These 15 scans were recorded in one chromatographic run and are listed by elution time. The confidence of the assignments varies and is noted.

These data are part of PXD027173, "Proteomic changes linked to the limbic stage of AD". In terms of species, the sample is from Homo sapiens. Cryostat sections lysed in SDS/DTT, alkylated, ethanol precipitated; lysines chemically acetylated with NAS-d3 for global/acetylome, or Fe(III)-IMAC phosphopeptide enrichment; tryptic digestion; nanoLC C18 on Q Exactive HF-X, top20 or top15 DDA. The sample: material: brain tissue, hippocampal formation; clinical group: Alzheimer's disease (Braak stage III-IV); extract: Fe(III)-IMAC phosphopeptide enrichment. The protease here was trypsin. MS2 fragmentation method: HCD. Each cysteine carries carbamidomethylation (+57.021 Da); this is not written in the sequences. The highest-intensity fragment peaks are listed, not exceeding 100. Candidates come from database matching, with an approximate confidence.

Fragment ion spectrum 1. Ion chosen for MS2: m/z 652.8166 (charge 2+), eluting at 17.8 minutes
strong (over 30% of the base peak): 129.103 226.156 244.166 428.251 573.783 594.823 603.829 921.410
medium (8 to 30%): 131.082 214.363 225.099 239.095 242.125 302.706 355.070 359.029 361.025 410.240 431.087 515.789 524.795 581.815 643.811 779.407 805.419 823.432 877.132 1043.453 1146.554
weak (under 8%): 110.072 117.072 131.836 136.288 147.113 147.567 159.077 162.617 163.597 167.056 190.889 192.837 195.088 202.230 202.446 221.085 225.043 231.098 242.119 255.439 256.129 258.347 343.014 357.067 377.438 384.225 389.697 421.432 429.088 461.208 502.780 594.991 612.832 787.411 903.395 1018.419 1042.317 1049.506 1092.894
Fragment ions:
* 147.11 = y_1 +K
* 244.17 = y_2 +P
* 428.25 = y_4 +PS
* 921.41 = y_8
* 461.21 = y_8^2
* 1049.51 = y_9 +K
* 1146.55 = y_10 +P
* 573.78 = y_10^2
* 159.08 = b_2 +SA
* 256.13 = b_3 +P
* 384.23 = b_4 +K
* 129.10 = y_1-H2O
* 226.16 = y_2-H2O
* 410.24 = y_4-H2O
* 823.43 = y_8-H3PO4
* 903.40 = y_8-H2O
* 524.80 = y_10-H3PO4^2
* 779.41 = b_8-H3PO4
* 1043.45 = b_10-H2O
* 131.08 = a_2
* 603.83 = parent-H3PO4^2
* 643.81 = parent-H2O^2
Assignment: SAPKPQTS[Phospho]PSPK
Certainty: 0.80
Competing matches: SAPKPQT[Phospho]SPSPK (0.15)

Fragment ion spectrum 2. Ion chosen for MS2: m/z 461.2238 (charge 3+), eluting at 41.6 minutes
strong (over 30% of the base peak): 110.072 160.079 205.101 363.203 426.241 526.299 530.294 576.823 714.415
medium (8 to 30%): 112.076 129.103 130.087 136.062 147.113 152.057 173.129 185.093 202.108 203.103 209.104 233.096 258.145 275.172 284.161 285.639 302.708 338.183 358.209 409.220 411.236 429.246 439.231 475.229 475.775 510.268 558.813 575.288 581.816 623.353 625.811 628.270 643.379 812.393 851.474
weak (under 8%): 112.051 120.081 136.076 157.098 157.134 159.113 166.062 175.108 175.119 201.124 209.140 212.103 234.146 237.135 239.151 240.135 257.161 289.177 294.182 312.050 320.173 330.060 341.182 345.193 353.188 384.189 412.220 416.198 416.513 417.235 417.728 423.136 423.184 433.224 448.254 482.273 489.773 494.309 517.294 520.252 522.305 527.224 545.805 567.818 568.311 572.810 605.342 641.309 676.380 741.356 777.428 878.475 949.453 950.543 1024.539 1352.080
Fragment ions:
* 147.11 = y_1 +K
* 275.17 = y_2 +Q
* 527.22 = y_4 +AT[Phospho]
* 628.27 = y_5 +T
* 741.36 = y_6 +I
* 812.39 = y_7 +A
* 949.45 = y_8 +H
* 475.23 = y_8^2
* 575.29 = y_10^2 +TV
* 625.81 = y_11^2 +T
* 233.10 = b_2 +MT
* 285.64 = b_5^2 +TVH
* 641.31 = b_6 +A
* 129.10 = y_1-H2O
* 130.09 = y_1-NH3
* 257.16 = y_2-H2O
* 258.15 = y_2-NH3
* 358.21 = y_3-H3PO4
* 429.25 = y_4-H3PO4
* 530.29 = y_5-H3PO4
* 643.38 = y_6-H3PO4
* 714.42 = y_7-H3PO4
* 851.47 = y_8-H3PO4
* 426.24 = y_8-H3PO4^2
* 950.54 = y_9-H3PO4
* 475.78 = y_9-H3PO4^2
* 526.30 = y_10-H3PO4^2
* 576.82 = y_11-H3PO4^2
* 205.10 = a_2
* 173.13 = internal TV-CO
* 175.11 = internal TT-CO
* 185.09 = internal TT-H2O
* 201.12 = internal TV
* 203.10 = internal TT
* 209.10 = internal HA
* 209.14 = internal VH-CO
* 237.14 = internal VH
* 320.17 = internal TVH-H2O
* 338.18 = internal TVH
* 409.22 = internal TVHA
* 439.23 = internal TTVH
* 110.07 = imm H
Assignment: MTTVHAITAT[Phospho]QK
Certainty: 0.98
Chemical formula: C55H97N16O21PS; Error: +1.7 ppm; Termini: one end was not made by the enzyme

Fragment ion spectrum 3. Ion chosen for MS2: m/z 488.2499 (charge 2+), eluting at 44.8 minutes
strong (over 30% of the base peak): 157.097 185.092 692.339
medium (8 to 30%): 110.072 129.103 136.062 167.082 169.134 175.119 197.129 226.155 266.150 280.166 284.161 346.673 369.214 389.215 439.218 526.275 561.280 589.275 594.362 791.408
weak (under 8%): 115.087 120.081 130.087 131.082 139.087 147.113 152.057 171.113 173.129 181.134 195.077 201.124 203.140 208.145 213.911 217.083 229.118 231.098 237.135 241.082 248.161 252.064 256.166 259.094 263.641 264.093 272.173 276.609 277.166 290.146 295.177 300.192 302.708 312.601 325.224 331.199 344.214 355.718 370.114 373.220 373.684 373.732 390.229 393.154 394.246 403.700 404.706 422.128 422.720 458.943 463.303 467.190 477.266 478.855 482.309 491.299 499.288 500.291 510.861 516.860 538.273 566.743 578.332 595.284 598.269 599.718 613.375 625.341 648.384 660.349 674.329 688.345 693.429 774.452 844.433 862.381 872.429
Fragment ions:
* 147.11 = y_1 +K
* 595.28 = y_5
* 692.34 = y_6 +P
* 346.67 = y_6^2
* 284.16 = b_3 +VSP
* 129.10 = y_1-H2O
* 130.09 = y_1-NH3
* 594.36 = y_6-H3PO4
* 674.33 = y_6-H2O
* 266.15 = b_3-H2O
* 256.17 = a_3
Assignment: VSPPGPLT[Phospho]K
Certainty: 0.98
Chemical formula: C41H71N10O15P; Error: +1.5 ppm; Termini: one end was not made by the enzyme

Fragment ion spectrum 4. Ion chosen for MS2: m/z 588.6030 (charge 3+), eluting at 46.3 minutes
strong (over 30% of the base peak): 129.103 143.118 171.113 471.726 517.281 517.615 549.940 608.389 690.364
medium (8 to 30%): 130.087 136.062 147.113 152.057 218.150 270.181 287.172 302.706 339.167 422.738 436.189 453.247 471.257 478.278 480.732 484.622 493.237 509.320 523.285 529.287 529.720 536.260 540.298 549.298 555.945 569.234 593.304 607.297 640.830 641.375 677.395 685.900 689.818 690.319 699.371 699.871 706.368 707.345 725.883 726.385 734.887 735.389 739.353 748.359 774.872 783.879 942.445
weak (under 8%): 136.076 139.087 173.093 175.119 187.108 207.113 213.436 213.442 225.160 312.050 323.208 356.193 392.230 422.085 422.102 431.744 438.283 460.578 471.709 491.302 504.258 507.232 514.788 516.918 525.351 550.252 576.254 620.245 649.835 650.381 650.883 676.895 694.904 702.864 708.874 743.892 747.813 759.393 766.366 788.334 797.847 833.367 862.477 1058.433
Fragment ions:
* 147.11 = y_1 +K
* 218.15 = y_2 +A
* 569.23 = y_5 +PSS[Phospho]
* 1058.43 = y_9
* 529.72 = y_9^2
* 747.81 = y_12^2 +VRT[Phospho]
* 171.11 = b_2 +VA
* 270.18 = b_3 +V
* 525.35 = b_5 +VR
* 706.37 = b_6 +T[Phospho]
* 514.79 = b_9^2 +PPK
* 129.10 = y_1-H2O
* 130.09 = y_1-NH3
* 287.17 = y_3-H3PO4
* 471.26 = y_5-H3PO4
* 480.73 = y_9-H3PO4^2
* 748.36 = y_13-H3PO4^2
* 788.33 = y_13-H2O^2
* 783.88 = y_14-H3PO4^2
* 608.39 = b_6-H3PO4
* 549.30 = b_10-H3PO4^2
* 143.12 = a_2
* 555.95 = parent-H3PO4^3
* 323.21 = internal PPK
* 536.26 = internal VVRT[Phospho]
Assignment: VAVVRT[Phospho]PPKS[Phospho]PSS[Phospho]AK
Certainty: 0.85
Competing matches: VAVVRT[Phospho]PPKS[Phospho]PS[Phospho]SAK (0.10)
Chemical formula: C67H121N20O29P3; Error: +2.9 ppm

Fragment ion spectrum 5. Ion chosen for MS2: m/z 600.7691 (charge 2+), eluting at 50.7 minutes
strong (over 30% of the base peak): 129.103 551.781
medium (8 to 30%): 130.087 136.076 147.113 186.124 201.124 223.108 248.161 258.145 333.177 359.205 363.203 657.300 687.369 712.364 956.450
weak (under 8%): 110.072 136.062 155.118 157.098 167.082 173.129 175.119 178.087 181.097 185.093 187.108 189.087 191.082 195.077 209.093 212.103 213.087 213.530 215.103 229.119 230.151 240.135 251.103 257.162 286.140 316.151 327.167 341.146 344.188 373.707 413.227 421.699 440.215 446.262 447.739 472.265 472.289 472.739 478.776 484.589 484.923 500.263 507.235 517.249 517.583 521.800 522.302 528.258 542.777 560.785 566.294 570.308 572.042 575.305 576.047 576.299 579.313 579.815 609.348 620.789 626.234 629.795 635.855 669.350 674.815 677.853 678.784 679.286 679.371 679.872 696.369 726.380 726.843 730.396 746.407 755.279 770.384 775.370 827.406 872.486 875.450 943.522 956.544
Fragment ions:
* 147.11 = y_1 +K
* 258.15 = b_2 +KE
* 129.10 = y_1-H2O
* 130.09 = y_1-NH3
* 240.14 = b_2-H2O
* 827.41 = b_7-H3PO4
* 956.45 = b_8-H3PO4
* 230.15 = a_2
* 551.78 = parent-H3PO4^2
Assignment: KEWS[Phospho]NSLEK
Certainty: 0.15
Competing matches: KEWSNS[Phospho]LEK (0.15)

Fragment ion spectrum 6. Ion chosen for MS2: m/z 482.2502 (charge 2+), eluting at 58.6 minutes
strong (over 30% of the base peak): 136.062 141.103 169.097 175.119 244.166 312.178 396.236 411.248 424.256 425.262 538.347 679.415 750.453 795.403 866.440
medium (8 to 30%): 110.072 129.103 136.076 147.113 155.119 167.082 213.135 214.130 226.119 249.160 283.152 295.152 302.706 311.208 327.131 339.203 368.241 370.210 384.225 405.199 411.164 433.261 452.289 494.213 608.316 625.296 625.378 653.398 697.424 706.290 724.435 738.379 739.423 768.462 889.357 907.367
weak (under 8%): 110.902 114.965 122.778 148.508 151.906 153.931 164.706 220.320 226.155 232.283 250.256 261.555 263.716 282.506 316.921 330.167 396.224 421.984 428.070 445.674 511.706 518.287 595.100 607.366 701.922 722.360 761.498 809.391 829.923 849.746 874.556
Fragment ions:
* 147.11 = y_1 +K
* 244.17 = y_2 +P
* 411.16 = y_3 +S[Phospho]
* 625.30 = y_5 +LT
* 738.38 = y_6 +L
* 795.40 = y_7 +G
* 866.44 = y_8 +A
* 169.10 = b_2 +PA
* 226.12 = b_3 +G
* 339.20 = b_4 +L
* 452.29 = b_5 +L
* 129.10 = y_1-H2O
* 226.16 = y_2-H2O
* 697.42 = y_7-H3PO4
* 768.46 = y_8-H3PO4
* 141.10 = a_2
* 311.21 = a_4
* 433.26 = parent-H3PO4^2
Assignment: PAGLLTS[Phospho]PK
Certainty: 0.98
Chemical formula: C40H71N10O15P; Error: +2.1 ppm; Termini: one end was not made by the enzyme

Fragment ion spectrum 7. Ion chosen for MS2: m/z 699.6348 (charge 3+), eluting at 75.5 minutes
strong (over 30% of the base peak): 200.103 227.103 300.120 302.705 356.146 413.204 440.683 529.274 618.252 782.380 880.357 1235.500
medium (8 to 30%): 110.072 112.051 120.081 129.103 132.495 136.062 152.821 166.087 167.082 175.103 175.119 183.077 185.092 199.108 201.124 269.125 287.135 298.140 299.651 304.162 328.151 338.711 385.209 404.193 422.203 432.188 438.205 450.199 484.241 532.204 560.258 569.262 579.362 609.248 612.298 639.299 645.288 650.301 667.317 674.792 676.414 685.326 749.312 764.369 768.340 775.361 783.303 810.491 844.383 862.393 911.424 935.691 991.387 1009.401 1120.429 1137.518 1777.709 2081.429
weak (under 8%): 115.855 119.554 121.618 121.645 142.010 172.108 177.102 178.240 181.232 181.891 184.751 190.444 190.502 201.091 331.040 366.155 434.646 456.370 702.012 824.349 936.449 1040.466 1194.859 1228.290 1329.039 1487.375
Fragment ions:
* 175.12 = y_1 +R
* 304.16 = y_2 +E
* 529.27 = y_4 +PQ
* 783.30 = y_6 +SS[Phospho]
* 880.36 = y_7 +P
* 440.68 = y_7^2
* 1009.40 = y_8 +E
* 1235.50 = y_10 +PE
* 618.25 = y_10^2
* 674.79 = y_11^2 +L
* 824.35 = y_14^2 +PSD
* 200.10 = b_2 +AQ
* 287.14 = b_3 +S
* 450.20 = b_4 +Y
* 749.31 = b_7 +PSD
* 862.39 = b_8 +L
* 299.65 = y_5-H3PO4^2
* 685.33 = y_6-H3PO4
* 782.38 = y_7-H3PO4
* 911.42 = y_8-H3PO4
* 991.39 = y_8-H2O
* 1040.47 = y_9-H3PO4
* 1120.43 = y_9-H2O
* 1137.52 = y_10-H3PO4
* 569.26 = y_10-H3PO4^2
* 609.25 = y_10-H2O^2
* 775.36 = y_14-H3PO4^2
* 183.08 = b_2-NH3
* 269.13 = b_3-H2O
* 432.19 = b_4-H2O
* 844.38 = b_8-H2O
* 172.11 = a_2
* 422.20 = a_4
* 167.08 = internal PS-H2O
* 185.09 = internal PS
* 199.11 = internal PE-CO
* 227.10 = internal PE
* 300.12 = internal PSD
* 356.15 = internal PEE
* 413.20 = internal PSDL
* 639.30 = internal PSDLPE
Assignment: AQSYPSDLPEEPSS[Phospho]PQER
Certainty: 0.95
Chemical formula: C85H130N23O37P; Error: +4.3 ppm; Termini: one end was not made by the enzyme

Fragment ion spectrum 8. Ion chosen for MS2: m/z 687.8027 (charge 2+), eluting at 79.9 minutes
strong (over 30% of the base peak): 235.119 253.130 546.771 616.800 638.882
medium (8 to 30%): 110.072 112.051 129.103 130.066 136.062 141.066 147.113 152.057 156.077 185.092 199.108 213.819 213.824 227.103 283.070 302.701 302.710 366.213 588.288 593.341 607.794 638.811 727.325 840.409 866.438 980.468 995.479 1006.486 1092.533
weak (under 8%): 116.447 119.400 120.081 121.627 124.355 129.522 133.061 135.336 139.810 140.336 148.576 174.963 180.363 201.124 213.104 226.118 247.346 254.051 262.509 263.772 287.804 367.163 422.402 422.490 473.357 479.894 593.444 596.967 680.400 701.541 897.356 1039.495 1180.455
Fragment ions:
* 156.08 = y_1 +H
* 253.13 = y_2 +P
* 366.21 = y_3 +I
* 593.34 = y_5 +LN
* 866.44 = y_8 +GSE
* 995.48 = y_9 +E
* 1092.53 = y_10 +P
* 546.77 = y_10^2
* 283.07 = b_2 +TT[Phospho]
* 235.12 = y_2-H2O
* 588.29 = y_11-H3PO4^2
* 185.09 = b_2-H3PO4
* 638.81 = parent-H3PO4^2
* 110.07 = imm H
Assignment: TT[Phospho]PEGSELNIPH
Certainty: 0.95
Chemical formula: C55H88N15O24P; Error: +3.2 ppm; Termini: one end was not made by the enzyme

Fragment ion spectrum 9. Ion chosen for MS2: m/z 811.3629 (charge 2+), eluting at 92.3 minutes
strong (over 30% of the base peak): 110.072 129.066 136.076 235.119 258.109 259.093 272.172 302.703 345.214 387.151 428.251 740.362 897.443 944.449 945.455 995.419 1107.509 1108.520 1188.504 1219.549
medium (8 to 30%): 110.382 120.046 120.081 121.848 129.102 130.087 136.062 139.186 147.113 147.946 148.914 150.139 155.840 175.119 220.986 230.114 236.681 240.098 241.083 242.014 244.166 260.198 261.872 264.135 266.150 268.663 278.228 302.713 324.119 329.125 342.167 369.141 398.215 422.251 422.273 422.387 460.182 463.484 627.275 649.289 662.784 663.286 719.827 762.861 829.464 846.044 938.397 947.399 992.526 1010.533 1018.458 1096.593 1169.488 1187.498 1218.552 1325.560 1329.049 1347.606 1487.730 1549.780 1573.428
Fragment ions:
* 147.11 = y_1 +K
* 345.21 = y_3 +PT
* 627.28 = y_5 +TT[Phospho]
* 740.36 = y_6 +L
* 944.45 = y_8 +GF
* 1107.51 = y_9 +Y
* 129.07 = b_2 +GA
* 258.11 = b_3 +E
* 387.15 = b_4 +E
* 129.10 = y_1-H2O
* 130.09 = y_1-NH3
* 428.25 = y_4-H3PO4
* 1218.55 = y_10-NH3
* 240.10 = b_3-H2O
* 369.14 = b_4-H2O
* 230.11 = a_3
* 120.08 = imm F
* 136.08 = imm Y
Assignment: GAEEQYGFLTT[Phospho]PTK
Certainty: 0.95
Chemical formula: C69H105N16O27P; Error: +2.5 ppm; Termini: one end was not made by the enzyme

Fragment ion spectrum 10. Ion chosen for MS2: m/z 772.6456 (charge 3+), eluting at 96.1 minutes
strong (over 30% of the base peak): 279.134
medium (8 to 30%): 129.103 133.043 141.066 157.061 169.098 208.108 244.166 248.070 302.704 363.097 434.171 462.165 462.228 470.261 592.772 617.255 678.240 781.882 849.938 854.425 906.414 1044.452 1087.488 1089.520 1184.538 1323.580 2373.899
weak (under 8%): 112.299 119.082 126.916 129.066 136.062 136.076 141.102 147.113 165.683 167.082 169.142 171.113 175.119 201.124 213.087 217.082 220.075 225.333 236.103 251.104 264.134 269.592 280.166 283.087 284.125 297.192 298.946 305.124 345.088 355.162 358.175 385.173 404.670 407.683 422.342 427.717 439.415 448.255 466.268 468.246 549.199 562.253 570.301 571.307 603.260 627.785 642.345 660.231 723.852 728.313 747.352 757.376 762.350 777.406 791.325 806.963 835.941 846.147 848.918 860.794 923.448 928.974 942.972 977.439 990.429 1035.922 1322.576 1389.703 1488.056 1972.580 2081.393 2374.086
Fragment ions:
* 279.13 = y_2 +PY
* 990.43 = y_8
* 1087.49 = y_9 +P
* 1184.54 = y_10 +P
* 592.77 = y_10^2
* 248.07 = b_2 +CS
* 363.10 = b_3 +D
* 462.17 = b_4 +V
* 549.20 = b_5 +S
* 678.24 = b_6 +E
* 791.33 = b_7 +L
* 345.09 = b_3-H2O
* 660.23 = b_6-H2O
* 133.04 = a_1
* 220.08 = a_2
* 434.17 = a_4
* 355.16 = internal QEP
* 136.08 = imm Y
Assignment: CSDVSELSSS[Phospho]PPGPYHQEPY
Certainty: 0.60
Competing matches: CSDVSELSS[Phospho]SPPGPYHQEPY (0.20); CSDVSELS[Phospho]SSPPGPYHQEPY (0.20)

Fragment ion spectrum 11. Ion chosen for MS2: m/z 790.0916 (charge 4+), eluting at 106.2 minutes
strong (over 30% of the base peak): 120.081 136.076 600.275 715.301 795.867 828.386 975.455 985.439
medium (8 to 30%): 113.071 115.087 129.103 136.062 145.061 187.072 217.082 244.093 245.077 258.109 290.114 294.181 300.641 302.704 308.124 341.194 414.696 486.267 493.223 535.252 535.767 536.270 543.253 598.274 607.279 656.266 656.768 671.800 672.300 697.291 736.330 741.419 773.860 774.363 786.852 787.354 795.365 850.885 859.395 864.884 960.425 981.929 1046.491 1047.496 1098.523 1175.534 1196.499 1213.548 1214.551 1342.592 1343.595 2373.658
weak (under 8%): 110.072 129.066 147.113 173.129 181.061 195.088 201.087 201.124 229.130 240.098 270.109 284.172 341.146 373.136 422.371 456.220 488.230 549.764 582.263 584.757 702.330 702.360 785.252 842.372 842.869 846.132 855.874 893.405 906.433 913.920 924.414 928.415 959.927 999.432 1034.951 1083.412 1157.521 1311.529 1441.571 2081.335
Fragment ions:
* 147.11 = y_1 +K
* 284.17 = y_2 +H
* 341.19 = y_3 +G
* 456.22 = y_4 +D
* 543.25 = y_5 +S
* 600.28 = y_6 +G
* 300.64 = y_6^2
* 715.30 = y_7 +N[Deamidated]
* 828.39 = y_8 +L
* 414.70 = y_8^2
* 975.46 = y_9 +F
* 488.23 = y_9^2
* 1046.49 = y_10 +A
* 1175.53 = y_11 +E
* 145.06 = b_2 +GS
* 308.12 = b_3 +Y
* 859.40 = b_8
* 1083.41 = b_10 +S[Phospho]G
* 1196.50 = b_11 +L
* 1311.53 = b_12 +D
* 656.27 = b_12^2
* 129.10 = y_1-H2O
* 582.26 = y_6-H2O
* 697.29 = y_7-H2O
* 1157.52 = y_11-H2O
* 290.11 = b_3-H2O
* 928.42 = b_9-H3PO4
* 985.44 = b_10-H3PO4
* 493.22 = b_10-H3PO4^2
* 1098.52 = b_11-H3PO4
* 549.76 = b_11-H3PO4^2
* 1213.55 = b_12-H3PO4
* 607.28 = b_12-H3PO4^2
* 1342.59 = b_13-H3PO4
* 671.80 = b_13-H3PO4^2
* 187.07 = internal GE
* 195.09 = internal GH
* 201.09 = internal EA
* 217.08 = internal DE-CO
* 240.10 = internal EQ-H2O
* 245.08 = internal DE
* 258.11 = internal EQ
* 373.14 = internal DEQ
* 110.07 = imm H
* 120.08 = imm F
* 136.08 = imm Y
* 656.77 = b_12^2 isotope
* 672.30 = b_13-H3PO4^2 isotope
* 1047.50 = y_10 isotope
* 1214.55 = b_12-H3PO4 isotope
* 1343.60 = b_13-H3PO4 isotope
Assignment: GSYLTHEAS[Phospho]GLDEQGEAREAFLN[Deamidated]GSDGHK picked at isotope +1
Certainty: 0.90
Chemical formula: C129H195N38O53P

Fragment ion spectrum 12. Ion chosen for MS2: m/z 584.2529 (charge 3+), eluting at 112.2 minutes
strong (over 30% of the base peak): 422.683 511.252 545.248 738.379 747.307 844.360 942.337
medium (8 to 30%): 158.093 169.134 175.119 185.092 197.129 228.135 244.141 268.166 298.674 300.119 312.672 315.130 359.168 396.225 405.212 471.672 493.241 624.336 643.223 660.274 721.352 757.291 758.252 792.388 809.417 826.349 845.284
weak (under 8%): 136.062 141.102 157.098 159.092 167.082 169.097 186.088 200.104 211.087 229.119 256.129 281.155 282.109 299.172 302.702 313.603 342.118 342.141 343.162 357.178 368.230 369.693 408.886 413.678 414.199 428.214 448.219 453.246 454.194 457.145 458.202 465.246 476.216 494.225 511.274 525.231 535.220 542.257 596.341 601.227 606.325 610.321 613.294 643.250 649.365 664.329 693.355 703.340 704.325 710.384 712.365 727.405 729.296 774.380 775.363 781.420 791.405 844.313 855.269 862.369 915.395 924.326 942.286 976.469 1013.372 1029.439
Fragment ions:
* 175.12 = y_1 +R
* 342.12 = y_2 +S[Phospho]
* 457.15 = y_3 +D
* 643.22 = y_4 +W
* 758.25 = y_5 +D
* 845.28 = y_6 +S
* 942.34 = y_7 +P
* 471.67 = y_7^2
* 1013.37 = y_8 +A
* 197.13 = b_2 +PV
* 268.17 = b_3 +A
* 396.23 = b_4 +Q
* 511.25 = b_5 +D
* 624.34 = b_6 +L
* 738.38 = b_7 +N
* 809.42 = b_8 +A
* 158.09 = y_1-NH3
* 244.14 = y_2-H3PO4
* 359.17 = y_3-H3PO4
* 545.25 = y_4-H3PO4
* 313.60 = y_4-NH3^2
* 660.27 = y_5-H3PO4
* 747.31 = y_6-H3PO4
* 844.36 = y_7-H3PO4
* 924.33 = y_7-H2O
* 422.68 = y_7-H3PO4^2
* 915.40 = y_8-H3PO4
* 458.20 = y_8-H3PO4^2
* 1029.44 = y_9-H3PO4
* 493.24 = b_5-H2O
* 494.23 = b_5-NH3
* 606.33 = b_6-H2O
* 721.35 = b_7-NH3
* 791.41 = b_8-H2O
* 792.39 = b_8-NH3
* 976.47 = b_10-NH3
* 169.13 = a_2
* 368.23 = a_4
* 596.34 = a_6
* 710.38 = a_7
* 781.42 = a_8
* 141.10 = internal AP-CO
* 157.10 = internal PS-CO
* 167.08 = internal PS-H2O
* 169.10 = internal AP
* 185.09 = internal PS
* 186.09 = internal NA
* 200.10 = internal AQ
* 228.14 = internal LN
* 229.12 = internal DL
* 256.13 = internal APS
* 282.11 = internal PSD-H2O
* 299.17 = internal VAQ
* 300.12 = internal PSD
* 315.13 = internal AQD
* 343.16 = internal DLN
* 357.18 = internal QDL
* 414.20 = internal VAQD
* 428.21 = internal AQDL
* 601.23 = internal PSDWD
* 159.09 = imm W
Assignment: PVAQDLNAPSDWDS[Phospho]R
Certainty: 0.99
Chemical formula: C71H108N21O29P; Error: +0.5 ppm; Termini: one end was not made by the enzyme

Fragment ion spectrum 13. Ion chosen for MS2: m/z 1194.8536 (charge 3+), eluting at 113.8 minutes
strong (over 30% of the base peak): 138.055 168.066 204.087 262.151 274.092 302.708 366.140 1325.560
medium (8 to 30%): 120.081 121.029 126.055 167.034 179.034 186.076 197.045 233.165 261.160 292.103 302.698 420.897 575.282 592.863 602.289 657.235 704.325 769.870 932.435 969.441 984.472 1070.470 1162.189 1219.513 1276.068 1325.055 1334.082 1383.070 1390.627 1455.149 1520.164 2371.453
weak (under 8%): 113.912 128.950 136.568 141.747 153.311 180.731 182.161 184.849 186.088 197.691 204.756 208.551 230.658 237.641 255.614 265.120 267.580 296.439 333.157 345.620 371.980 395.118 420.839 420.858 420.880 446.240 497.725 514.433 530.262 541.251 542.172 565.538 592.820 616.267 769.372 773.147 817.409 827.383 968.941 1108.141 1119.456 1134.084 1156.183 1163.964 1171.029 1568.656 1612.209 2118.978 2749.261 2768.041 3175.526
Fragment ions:
* 262.15 = y_2 +SR
* 602.29 = y_5 +PQD
* 984.47 = y_9
* 769.37 = y_15^2
* 1325.06 = y_26^2
* 261.16 = b_2 +LF
* 446.24 = b_4 +GQ
* 575.28 = b_5 +E
* 704.33 = b_6 +E
* 817.41 = b_7 +L
* 932.44 = b_8 +D
* 968.94 = y_20-H3PO4^2
* 1276.07 = y_26-H3PO4^2
* 233.17 = a_2
* 120.08 = imm F
* 769.87 = y_15^2 isotope
* 969.44 = y_20-H3PO4^2 isotope
* 1325.56 = y_26^2 isotope
Assignment: LFGQEELDPDSLSDAS[Phospho]GSDGGRGPEPGVEPQDSR picked at isotope +2
Certainty: 0.40
Competing matches: LFGQEELDPDSLSDASGS[Phospho]DGGRGPEPGVEPQDSR picked at isotope +2 (0.40)

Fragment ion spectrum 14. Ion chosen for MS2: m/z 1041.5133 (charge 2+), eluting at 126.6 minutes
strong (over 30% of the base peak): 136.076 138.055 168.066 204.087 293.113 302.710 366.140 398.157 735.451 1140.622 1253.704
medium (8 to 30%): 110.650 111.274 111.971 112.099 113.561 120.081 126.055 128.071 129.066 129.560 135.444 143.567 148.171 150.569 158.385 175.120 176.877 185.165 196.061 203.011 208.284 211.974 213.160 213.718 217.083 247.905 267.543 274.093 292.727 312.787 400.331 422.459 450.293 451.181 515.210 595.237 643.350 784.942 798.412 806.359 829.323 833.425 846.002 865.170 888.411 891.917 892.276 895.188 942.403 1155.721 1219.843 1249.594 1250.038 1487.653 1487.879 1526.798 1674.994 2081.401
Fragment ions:
* 398.16 = y_3 +YES
* 829.32 = y_8
* 942.40 = y_9 +I
* 1249.59 = y_12 +PPL
* 891.92 = y_16^2
* 213.16 = b_2 +VL
* 833.43 = b_7
* 1140.62 = b_10 +PPL
* 1253.70 = b_11 +I
* 1526.80 = b_14 +GSE
* 217.08 = y_2-H2O
* 451.18 = y_4-H2O
* 735.45 = b_7-H3PO4
* 1155.72 = b_11-H3PO4
* 798.41 = b_15-H2O^2
* 185.17 = a_2
* 136.08 = imm Y
Assignment: VLSPLRS[Phospho]PPLIGSESAYES
Certainty: 0.55
Competing matches: VLS[Phospho]PLRSPPLIGSESAYES (0.30)

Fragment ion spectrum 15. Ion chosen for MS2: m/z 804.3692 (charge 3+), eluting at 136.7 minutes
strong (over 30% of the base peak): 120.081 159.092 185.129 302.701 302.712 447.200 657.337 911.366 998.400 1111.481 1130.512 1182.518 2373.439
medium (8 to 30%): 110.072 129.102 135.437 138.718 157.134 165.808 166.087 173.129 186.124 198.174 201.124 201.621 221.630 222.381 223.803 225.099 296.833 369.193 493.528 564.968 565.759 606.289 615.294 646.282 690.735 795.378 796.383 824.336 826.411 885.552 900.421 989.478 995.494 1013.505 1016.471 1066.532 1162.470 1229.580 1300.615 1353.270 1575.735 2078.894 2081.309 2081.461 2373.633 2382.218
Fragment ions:
* 166.09 = y_1 +F
* 447.20 = y_4 +HSG
* 657.34 = y_6 +PI
* 824.34 = y_7 +S[Phospho]
* 911.37 = y_8 +S
* 998.40 = y_9 +S
* 1111.48 = y_10 +L
* 1182.52 = y_11 +A
* 201.12 = b_2 +LS
* 1016.47 = b_9
* 1130.51 = b_10 +N
* 1229.58 = b_11 +V
* 1300.62 = b_12 +A
* 900.42 = y_9-H3PO4
* 1013.51 = y_10-H3PO4
* 369.19 = b_3-H2O
* 173.13 = a_2
* 157.13 = internal AL-CO
* 185.13 = internal AL
* 225.10 = internal HS
* 110.07 = imm H
* 120.08 = imm F
* 159.09 = imm W
Assignment: LSWGTENLDNVALSSS[Phospho]PIHSGF
Certainty: 0.98
Chemical formula: C103H156N27O38P; Error: +0.6 ppm; Termini: one end was not made by the enzyme